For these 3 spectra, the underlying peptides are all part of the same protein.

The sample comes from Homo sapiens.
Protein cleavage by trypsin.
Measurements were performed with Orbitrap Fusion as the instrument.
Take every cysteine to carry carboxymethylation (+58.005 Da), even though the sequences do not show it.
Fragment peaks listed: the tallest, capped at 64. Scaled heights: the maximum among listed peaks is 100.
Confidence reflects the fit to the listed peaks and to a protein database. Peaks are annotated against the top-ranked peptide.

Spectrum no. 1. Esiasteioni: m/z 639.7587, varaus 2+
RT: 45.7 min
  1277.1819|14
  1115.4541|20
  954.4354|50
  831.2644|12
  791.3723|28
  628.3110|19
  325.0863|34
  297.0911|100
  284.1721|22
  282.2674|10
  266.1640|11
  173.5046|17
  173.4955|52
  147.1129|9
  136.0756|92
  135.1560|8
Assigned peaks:
  297.0911 a2
  136.0756 Imm-Y
  954.4354 y7
  325.0863 b2
  791.3723 y6
  284.1721 y2
  1115.4541 y8
  628.3110 y5
  266.1640 y2-H2O
  147.1129 y1
Putative IDs: {"YCYYNETHK": "99%"}

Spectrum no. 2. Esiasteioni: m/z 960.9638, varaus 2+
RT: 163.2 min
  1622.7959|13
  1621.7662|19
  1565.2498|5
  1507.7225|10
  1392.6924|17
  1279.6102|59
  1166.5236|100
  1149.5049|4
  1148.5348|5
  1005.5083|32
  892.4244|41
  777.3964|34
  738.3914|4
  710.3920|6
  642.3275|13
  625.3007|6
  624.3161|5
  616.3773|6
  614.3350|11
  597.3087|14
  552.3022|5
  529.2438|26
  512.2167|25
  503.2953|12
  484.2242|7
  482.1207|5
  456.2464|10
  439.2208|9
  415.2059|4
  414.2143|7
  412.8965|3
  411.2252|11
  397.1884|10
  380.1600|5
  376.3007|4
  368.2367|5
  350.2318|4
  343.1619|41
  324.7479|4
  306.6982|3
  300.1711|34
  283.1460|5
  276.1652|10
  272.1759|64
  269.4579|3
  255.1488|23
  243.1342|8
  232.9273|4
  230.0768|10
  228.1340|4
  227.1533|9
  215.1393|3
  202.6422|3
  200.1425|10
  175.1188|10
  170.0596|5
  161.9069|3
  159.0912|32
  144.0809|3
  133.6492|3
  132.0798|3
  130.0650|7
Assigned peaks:
  1166.5236 y9
  272.1759 a2
  1279.6102 y10
  343.1619 int. LND
  892.4244 y7
  777.3964 y6
  300.1711 b2
  1005.5083 y8
  159.0912 Imm-W
  529.2438 b4
  512.2167 b4-NH3
  1621.7662 y13
  1392.6924 y11
  642.3275 b5
  503.2953 y4
  614.3350 a5
  397.1884 b3-NH3
  175.1188 y1
  1507.7225 y12
  456.2464 int. LNDL
  276.1652 y2
  230.0768 int. ND
  414.2143 b3
  625.3007 b5-NH3
  616.3773 y5
  624.3161 b5-H2O
  1149.5049 y9-NH3
  738.3914 b6-NH3
  228.1340 int. LN
  215.1393 int. IT
Putative IDs: {"WLNDLLCLDCLNITR": "99%"}

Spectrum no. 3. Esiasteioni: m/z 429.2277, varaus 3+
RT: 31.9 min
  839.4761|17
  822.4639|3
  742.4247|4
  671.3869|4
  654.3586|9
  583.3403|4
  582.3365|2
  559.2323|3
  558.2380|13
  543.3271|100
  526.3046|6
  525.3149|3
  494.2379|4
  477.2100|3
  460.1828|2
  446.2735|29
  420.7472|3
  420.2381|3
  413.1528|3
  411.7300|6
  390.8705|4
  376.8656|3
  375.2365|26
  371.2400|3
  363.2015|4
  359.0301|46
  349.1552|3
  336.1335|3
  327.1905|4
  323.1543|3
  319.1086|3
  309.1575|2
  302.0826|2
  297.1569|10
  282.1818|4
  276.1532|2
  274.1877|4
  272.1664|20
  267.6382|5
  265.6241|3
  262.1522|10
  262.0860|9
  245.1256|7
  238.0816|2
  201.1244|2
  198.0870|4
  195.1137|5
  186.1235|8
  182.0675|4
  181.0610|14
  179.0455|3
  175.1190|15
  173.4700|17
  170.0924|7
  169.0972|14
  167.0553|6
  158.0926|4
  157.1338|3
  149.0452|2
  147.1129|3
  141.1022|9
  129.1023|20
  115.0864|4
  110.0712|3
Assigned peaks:
  543.3271 y5
  446.2735 y4
  375.2365 y3
  272.1664 y5++
  839.4761 y8
  175.1190 y1
  169.0972 int. PA
  297.1569 int. PAQ
  262.1522 y2
  141.1022 int. PA-CO
  654.3586 y6-NH3
  262.0860 b2
  186.1235 int. GK
  245.1256 y2-NH3
  526.3046 y5-NH3
  411.7300 y8-NH3++
  742.4247 y7
  282.1818 int. PAL
  671.3869 y6
  198.0870 b2-CH4SO
  363.2015 y7-NH3++
  327.1905 y6-H2O++
  158.0926 y1-NH3
  525.3149 y5-H2O
  319.1086 b3
  420.2381 y8++
  302.0826 b3-NH3
  201.1244 int. LS
Putative IDs: {"NM(+15.99)GKPAQPALSR": "99%"}

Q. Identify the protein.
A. RNA cytidine acetyltransferase (NAT10, Q9H0A0).

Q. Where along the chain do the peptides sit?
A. YCYYNETHK (104-112), WLNDLLCLDCLNITR (480-494), NMGKPAQPALSR (799-810).

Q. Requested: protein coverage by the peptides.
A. 36 of 1025 residues (4%).